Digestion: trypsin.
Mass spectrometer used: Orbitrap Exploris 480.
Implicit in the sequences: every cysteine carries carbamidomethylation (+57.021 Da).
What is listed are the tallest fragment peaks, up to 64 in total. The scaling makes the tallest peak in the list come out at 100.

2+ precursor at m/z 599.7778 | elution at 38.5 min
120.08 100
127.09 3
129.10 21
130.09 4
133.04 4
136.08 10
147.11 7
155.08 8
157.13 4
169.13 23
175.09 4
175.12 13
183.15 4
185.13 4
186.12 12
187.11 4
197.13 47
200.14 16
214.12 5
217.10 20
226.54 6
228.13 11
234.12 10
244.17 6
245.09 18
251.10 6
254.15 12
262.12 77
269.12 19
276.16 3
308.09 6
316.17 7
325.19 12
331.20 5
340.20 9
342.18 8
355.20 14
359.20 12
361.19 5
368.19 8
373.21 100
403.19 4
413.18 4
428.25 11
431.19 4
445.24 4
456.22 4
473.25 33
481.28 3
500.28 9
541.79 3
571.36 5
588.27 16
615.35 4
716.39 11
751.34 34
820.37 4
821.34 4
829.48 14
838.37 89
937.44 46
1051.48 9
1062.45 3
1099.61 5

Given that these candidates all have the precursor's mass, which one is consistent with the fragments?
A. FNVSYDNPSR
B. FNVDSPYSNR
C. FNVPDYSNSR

Answer A: FNVSYDNPSR. How many b and y ions does each candidate match? 10 for A, 6 for B and 6 for C.

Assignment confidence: high, 99%
Assigned peaks:
- immonium F, 120.08
- y7, 838.37
- b2, 262.12
- y8, 937.44
- y6, 751.34
- y4, 473.25
- b2-NH3, 245.09
- y5, 588.27
- y1, 175.12
- NV-CO internal, 186.12
- y3, 359.20
- immonium Y, 136.08
- a2, 234.12
- y9, 1051.48
- y3-NH3, 342.18
- SY internal, 251.10
- NV internal, 214.12
- b3, 361.19
- y4-NH3, 456.22
- b4-NH3, 431.19
- y7-NH3, 821.34
- VS internal, 187.11